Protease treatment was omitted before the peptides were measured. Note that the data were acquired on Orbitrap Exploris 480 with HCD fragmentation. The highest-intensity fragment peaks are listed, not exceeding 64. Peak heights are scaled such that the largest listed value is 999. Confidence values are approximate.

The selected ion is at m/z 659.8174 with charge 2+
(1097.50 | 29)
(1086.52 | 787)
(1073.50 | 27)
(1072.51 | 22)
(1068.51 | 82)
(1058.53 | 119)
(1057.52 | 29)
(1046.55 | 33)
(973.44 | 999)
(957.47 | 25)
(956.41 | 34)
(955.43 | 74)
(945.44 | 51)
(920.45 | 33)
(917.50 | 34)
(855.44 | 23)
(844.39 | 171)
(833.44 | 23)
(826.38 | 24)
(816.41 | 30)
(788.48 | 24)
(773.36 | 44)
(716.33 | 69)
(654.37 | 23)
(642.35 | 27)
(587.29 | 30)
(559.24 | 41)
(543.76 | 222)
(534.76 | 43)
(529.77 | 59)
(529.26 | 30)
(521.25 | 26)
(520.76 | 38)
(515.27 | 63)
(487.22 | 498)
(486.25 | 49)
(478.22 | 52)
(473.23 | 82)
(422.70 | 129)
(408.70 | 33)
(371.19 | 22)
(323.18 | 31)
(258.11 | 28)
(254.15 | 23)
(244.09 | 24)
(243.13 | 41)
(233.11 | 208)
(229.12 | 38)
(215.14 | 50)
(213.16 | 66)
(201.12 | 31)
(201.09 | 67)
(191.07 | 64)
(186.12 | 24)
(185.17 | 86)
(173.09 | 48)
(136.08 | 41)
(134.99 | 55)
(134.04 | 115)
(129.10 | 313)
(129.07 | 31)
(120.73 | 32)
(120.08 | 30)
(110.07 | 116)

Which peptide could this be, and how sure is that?
1. KGHYTEGAELVD [very strong]

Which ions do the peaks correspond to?
* 110.07 = immonium H
* 129.07 = internal-GA
* 134.04 = y1
* 136.08 = immonium Y
* 173.09 = internal-AE-CO
* 185.17 = internal-LV-CO
* 186.12 = b2
* 201.09 = internal-AE
* 213.16 = internal-LV
* 215.14 = internal-EL-CO
* 233.11 = y2
* 243.13 = internal-EL
* 258.11 = internal-EGA
* 323.18 = b3
* 371.19 = internal-GAEL
* 422.70 = b8++
* 478.22 = b9-H2O++
* 486.25 = b4
* 487.22 = b9++
* 534.76 = b10-H2O++
* 543.76 = b10++
* 587.29 = b5
* 716.33 = b6
* 773.36 = b7
* 826.38 = b8-H2O
* 844.39 = b8
* 945.44 = a9
* 955.43 = b9-H2O
* 956.41 = b9-NH3
* 973.44 = b9
* 1058.53 = a10
* 1068.51 = b10-H2O
* 1086.52 = b10

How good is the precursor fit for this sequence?
The error is +0.1 ppm relative to the theoretical m/z of 659.8173.